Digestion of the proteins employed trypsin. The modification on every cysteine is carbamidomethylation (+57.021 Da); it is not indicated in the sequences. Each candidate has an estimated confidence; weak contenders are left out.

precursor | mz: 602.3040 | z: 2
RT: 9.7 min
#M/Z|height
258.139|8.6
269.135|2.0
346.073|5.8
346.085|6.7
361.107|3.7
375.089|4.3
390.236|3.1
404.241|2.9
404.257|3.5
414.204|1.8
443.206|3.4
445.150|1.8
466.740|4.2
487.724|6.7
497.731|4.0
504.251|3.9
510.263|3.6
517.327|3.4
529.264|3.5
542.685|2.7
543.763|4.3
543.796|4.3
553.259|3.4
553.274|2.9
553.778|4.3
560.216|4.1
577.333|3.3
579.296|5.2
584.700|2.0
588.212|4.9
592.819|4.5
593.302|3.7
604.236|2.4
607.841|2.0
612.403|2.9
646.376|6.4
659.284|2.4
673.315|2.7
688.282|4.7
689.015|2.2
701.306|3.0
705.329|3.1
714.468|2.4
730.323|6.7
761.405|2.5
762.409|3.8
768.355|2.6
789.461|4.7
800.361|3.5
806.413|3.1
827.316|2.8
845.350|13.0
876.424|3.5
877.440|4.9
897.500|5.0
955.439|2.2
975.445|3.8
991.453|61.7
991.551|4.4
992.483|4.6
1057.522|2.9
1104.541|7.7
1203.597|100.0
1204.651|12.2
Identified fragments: 346.09 [internal DDD]; 404.26 [y(3)]; 443.21 [b(4)]; 487.72 [y(8)-NH3^2]; 517.33 [y(4)]; 529.26 [b(9)^2]; 543.76 [y(9)-H2O^2]; 593.30 [precursor-H2O^2]; 646.38 [y(5)]; 761.41 [y(6)]; 800.36 [b(7)]; 876.42 [y(7)]; 991.45 [y(8)]; 1057.52 [b(9)]; 1104.54 [y(9)]
First choice: VIDDDELKEK
Confidence: 99%
Lower-ranked matches: none
Modified residues: none; Elemental formula: C51H86N12O21; Explained intensity: 30%; Backbone bonds with an ion: 8 of 9; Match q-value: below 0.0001; Neutral mass: 1202.593 Da; Order taken from the database: K8-E9